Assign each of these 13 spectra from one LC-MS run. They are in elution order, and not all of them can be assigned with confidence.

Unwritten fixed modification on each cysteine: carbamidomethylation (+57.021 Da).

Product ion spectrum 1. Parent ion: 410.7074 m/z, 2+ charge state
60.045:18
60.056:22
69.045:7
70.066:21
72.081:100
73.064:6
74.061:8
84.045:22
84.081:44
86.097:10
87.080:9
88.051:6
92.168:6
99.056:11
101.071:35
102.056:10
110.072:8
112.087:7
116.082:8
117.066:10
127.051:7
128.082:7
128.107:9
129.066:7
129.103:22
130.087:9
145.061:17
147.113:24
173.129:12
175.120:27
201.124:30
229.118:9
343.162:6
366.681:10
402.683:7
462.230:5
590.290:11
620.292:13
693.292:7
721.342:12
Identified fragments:
V immonium: 72.081
T immonium: 74.061
E-H2O immonium: 84.045
K-NH3 immonium: 84.081
Q immonium: 101.071
E immonium: 102.056
y1-H2O: 129.103
y1-NH3: 130.087
y1: 147.113
a2: 173.129
b2: 201.124
y5: 620.292
y6: 721.342
Candidate peptides:
#1 VTTDQEK, probability 98%
Formula: C33H57N9O15

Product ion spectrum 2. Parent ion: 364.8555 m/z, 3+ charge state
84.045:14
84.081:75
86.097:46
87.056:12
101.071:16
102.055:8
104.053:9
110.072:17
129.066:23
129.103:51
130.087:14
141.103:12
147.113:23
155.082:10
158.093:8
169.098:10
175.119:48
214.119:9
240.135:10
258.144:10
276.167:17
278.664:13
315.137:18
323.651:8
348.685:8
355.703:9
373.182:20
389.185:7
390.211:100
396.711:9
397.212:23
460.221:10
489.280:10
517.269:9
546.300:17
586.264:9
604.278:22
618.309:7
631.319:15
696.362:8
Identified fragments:
E-H2O immonium: 84.045
K-NH3 immonium: 84.081
N immonium: 87.056
E immonium: 102.055
M immonium: 104.053
y1-NH3: 158.093
y1: 175.119
b2-H2O: 240.135
b2: 258.144
y2: 276.167
y3-NH3: 373.182
b3: 389.185
y3: 390.211
b4: 460.221
y4: 489.280
y5: 546.300
b6-H2O: 586.264
b6: 604.278
Candidate peptides:
#1 KEMASGVNTR, probability 99%
Formula: C43H77N15O16S

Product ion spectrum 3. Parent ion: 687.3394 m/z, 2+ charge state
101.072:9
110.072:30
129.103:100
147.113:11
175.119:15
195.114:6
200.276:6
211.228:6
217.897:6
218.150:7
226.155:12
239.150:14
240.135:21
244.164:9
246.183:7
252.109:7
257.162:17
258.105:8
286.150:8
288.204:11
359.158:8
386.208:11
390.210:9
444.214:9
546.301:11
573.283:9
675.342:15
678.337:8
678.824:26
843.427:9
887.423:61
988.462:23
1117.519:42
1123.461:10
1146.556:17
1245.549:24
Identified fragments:
Q immonium: 101.072
y1: 175.119
b2-H2O: 239.150
b2-NH3: 240.135
b2: 257.162
y2-NH3: 286.150
internal-QET: 359.158
b3: 386.208
y3: 390.210
y8 2+: 444.214
y5: 546.301
y6: 675.342
prec-H2O 2+: 678.337
prec-NH3 2+: 678.824
y8: 887.423
y9: 988.462
y10: 1117.519
Candidate peptides:
#1 KQETPDEVGSQR, probability 99%
Formula: C55H92N18O23

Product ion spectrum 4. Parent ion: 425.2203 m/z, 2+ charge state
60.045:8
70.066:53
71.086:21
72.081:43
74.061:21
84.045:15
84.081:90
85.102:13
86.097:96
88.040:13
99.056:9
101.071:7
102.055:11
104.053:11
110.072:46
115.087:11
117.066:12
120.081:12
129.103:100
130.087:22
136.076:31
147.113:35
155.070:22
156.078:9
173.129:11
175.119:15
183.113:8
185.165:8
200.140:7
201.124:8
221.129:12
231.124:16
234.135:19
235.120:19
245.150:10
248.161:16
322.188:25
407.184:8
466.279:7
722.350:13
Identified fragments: -
Candidate peptides: unidentified

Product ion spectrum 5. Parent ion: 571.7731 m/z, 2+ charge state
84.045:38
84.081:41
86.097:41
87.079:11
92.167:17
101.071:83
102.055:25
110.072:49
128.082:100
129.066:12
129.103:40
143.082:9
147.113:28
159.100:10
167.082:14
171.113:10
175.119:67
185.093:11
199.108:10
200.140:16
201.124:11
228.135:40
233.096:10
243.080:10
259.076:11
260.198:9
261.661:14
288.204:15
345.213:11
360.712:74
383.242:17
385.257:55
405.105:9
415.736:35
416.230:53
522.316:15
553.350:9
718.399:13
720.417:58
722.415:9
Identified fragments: -
Candidate peptides: not identified

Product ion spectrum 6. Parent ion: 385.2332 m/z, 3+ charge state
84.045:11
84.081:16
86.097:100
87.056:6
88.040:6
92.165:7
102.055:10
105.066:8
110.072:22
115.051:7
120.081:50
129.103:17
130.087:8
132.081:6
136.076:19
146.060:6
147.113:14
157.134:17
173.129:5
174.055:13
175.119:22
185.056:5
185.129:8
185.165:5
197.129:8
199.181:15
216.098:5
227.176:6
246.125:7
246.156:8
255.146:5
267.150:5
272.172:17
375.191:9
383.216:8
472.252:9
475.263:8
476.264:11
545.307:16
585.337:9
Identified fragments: -
Candidate peptides: unknown

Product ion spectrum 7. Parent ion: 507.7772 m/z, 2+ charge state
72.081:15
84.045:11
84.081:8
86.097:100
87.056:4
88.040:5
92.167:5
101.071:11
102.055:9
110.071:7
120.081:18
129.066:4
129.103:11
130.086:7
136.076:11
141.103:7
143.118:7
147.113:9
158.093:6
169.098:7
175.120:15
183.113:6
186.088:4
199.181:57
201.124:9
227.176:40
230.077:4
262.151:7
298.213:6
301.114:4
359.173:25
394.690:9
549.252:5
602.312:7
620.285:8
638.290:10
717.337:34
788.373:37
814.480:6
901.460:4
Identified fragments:
E-H2O immonium: 84.045
L/I immonium: 86.097
N immonium: 87.056
E immonium: 102.055
internal-AP-CO: 141.103
y1-NH3: 158.093
internal-AP: 169.098
y1: 175.120
internal-AN: 186.088
a2: 199.181
b2: 227.176
b3: 298.213
y6 2+: 359.173
y7 2+: 394.690
y4: 549.252
y5: 620.285
y6: 717.337
y7: 788.373
y8: 901.460
Candidate peptides:
#1 IIAPANMER, probability 90%
Formula: C43H75N13O13S

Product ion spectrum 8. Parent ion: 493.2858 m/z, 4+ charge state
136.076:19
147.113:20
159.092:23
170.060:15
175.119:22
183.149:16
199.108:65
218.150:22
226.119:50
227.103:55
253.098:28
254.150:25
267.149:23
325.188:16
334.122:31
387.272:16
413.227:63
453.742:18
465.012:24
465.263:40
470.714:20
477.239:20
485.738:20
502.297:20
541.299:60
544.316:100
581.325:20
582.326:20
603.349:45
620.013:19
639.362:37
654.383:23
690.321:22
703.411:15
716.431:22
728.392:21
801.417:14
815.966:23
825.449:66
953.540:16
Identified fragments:
y1: 175.119
a2: 183.149
internal-PQV: 325.188
y3: 387.272
y7 2+: 413.227
y16 4+: 465.012
y16 4+ 13C: 465.263
y4: 502.297
y14 3+: 544.316
y10-NH3 2+: 582.326
y11 2+: 639.362
y12 2+: 703.411
y6: 728.392
y14 2+: 815.966
y7: 825.449
y8: 953.540
Candidate peptides:
#1 LPEPQKPQVKPPEDIVR, probability 99%
Formula: C89H148N24O26

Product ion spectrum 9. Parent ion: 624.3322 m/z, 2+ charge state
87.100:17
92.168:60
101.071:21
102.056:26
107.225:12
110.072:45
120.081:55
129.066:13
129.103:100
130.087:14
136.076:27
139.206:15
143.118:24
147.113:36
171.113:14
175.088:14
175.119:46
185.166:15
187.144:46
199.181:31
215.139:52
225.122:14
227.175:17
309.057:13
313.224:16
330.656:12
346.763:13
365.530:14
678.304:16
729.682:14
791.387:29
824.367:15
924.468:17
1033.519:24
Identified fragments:
E immonium: 102.056
y1: 175.119
a2: 187.144
b2: 215.139
y6: 678.304
y7: 791.387
y9: 1033.519
Candidate peptides:
#1 TLELISTEGER, probability 75%
#2 something unlisted, probability 25%

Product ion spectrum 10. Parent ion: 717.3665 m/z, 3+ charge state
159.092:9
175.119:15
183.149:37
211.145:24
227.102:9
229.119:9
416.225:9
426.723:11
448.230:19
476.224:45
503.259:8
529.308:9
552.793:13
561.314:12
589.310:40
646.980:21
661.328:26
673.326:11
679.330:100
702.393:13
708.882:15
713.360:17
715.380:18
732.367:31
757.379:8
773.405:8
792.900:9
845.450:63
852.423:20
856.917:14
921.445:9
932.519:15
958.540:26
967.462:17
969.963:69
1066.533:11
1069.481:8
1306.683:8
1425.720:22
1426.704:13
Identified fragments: -
Candidate peptides: none found

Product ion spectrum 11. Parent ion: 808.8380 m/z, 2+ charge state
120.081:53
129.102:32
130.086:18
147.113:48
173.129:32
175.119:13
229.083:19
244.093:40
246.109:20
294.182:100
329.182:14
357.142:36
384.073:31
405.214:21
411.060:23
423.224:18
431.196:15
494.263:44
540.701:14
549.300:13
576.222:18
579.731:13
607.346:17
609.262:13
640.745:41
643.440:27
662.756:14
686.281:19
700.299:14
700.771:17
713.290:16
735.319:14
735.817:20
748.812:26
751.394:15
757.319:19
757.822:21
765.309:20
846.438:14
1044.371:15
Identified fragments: -
Candidate peptides: not identified

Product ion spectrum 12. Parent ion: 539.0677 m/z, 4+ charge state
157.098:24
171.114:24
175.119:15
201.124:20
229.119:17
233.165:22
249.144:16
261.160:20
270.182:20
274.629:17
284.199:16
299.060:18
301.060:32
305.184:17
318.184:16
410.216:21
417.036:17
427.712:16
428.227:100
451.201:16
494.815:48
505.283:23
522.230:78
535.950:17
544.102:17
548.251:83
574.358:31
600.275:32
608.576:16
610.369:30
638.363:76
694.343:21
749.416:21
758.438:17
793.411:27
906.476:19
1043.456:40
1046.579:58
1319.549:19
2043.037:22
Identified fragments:
y2-NH3: 201.124
internal-GVL: 270.182
y3: 305.184
b4-H2O: 410.216
b4: 428.227
y6: 574.358
a6: 610.369
b6: 638.363
y14 2+: 758.438
y10: 1046.579
Candidate peptides:
#1 RPSSPLIDIKPVEFGVLSAK, probability 90%
Formula: C99H165N25O28

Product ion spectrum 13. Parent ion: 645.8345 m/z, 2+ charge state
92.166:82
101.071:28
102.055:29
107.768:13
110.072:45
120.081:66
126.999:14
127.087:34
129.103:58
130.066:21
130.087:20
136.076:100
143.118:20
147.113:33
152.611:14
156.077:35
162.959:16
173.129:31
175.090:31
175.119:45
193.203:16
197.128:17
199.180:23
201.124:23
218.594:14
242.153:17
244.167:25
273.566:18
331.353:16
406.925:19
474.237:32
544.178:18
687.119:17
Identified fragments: -
Candidate peptides: no reliable match

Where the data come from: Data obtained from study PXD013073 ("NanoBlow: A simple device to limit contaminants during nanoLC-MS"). The biological material was derived from Mus musculus. Recorded for this sample: material: brain tryptic digest; dose: 100 ng peptide injected. The proteins had been digested by trypsin. Spectra were recorded on Q Exactive using HCD fragmentation.